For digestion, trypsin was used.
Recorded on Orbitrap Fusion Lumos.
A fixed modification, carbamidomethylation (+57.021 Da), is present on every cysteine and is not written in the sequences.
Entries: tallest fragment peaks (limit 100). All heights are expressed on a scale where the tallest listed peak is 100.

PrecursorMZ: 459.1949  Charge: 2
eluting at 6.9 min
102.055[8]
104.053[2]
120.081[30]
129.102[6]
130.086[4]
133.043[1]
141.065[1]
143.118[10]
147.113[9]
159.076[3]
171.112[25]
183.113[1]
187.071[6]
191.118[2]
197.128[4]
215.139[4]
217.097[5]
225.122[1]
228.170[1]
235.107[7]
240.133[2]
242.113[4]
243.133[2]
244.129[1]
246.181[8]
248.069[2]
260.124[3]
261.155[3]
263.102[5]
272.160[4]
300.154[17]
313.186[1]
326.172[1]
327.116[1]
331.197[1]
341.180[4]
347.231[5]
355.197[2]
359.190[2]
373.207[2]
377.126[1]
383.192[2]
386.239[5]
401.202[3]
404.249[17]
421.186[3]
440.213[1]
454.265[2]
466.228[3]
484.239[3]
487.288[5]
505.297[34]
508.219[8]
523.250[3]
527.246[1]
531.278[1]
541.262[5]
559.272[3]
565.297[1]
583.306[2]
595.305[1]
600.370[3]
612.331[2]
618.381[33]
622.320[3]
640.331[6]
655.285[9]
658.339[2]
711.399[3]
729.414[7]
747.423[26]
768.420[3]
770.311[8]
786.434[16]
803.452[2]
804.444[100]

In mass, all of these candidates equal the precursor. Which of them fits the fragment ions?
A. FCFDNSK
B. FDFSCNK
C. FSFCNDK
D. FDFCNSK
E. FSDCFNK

Select B (FDFSCNK).

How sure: 99%
Ions assigned:
- 120.081: imm F
- 129.102: y1-H2O
- 130.086: y1-NH3
- 133.043: imm C(cam)
- 147.113: y1
- 235.107: a2
- 244.129: y2-NH3
- 261.155: y2
- 263.102: b2
- 421.186: y3
- 508.219: y4
- 655.285: y5
- 770.311: y6
Probable co-eluting peptide: LGELTGTVK, charge 2, m/z 459.27; its peaks: b2 171.112, y2 246.181, b3 300.154, y3 347.231, y4 404.249, y5 505.297, y6 618.381, y7 747.423, y8 804.444